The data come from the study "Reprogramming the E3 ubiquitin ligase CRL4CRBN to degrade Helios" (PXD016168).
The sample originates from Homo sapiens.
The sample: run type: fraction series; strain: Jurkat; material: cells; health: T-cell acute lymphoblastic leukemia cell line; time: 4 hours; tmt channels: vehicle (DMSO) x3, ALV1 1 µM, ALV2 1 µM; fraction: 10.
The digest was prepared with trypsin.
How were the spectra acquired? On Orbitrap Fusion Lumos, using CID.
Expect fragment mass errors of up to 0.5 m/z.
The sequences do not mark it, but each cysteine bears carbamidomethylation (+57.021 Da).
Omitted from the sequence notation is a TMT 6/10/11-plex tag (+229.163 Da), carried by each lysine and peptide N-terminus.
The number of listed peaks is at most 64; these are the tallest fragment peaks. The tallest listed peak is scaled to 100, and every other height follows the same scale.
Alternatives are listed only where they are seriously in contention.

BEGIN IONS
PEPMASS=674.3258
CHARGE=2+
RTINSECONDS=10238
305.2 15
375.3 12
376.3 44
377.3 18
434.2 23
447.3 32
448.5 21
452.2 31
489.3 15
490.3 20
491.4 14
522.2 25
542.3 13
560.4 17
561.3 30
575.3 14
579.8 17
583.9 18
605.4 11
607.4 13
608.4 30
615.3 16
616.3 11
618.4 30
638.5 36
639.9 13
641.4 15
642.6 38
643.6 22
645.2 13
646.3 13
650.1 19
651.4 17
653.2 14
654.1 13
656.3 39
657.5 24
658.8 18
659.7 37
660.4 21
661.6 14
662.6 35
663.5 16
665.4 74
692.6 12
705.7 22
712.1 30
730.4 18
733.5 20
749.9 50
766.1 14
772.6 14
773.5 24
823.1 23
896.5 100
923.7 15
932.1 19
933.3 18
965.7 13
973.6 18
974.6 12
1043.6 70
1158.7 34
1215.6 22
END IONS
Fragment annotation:
mz,ion
305.2,y3 +DGN
452.2,y4 +F
615.3,y5 +Y
730.4,y6 +D
377.3,b1 +F
490.3,b2 +L
618.4,b3 +Q
733.5,b4 +D
896.5,b5 +Y
1043.6,b6 +F
1158.7,b7 +D
1215.6,b8 +G
434.2,y4-H2O
665.4,precursor-H2O 2+
Likeliest peptide: FLQDYFDGN - high
Mods: only the fixed ones; Calculated monoisotopic mass: 1346.6346 Da; Precursor mass error: +1.8 ppm; Backbone bonds with an ion: 8 of 8; Protein: Protein disulfide-isomerase A3 (PDIA3, P30101); Location: 352-360; Species: Homo sapiens; Observed mass: 1346.637 Da; Termini: one end was not made by the enzyme; Stretches of unproven order: none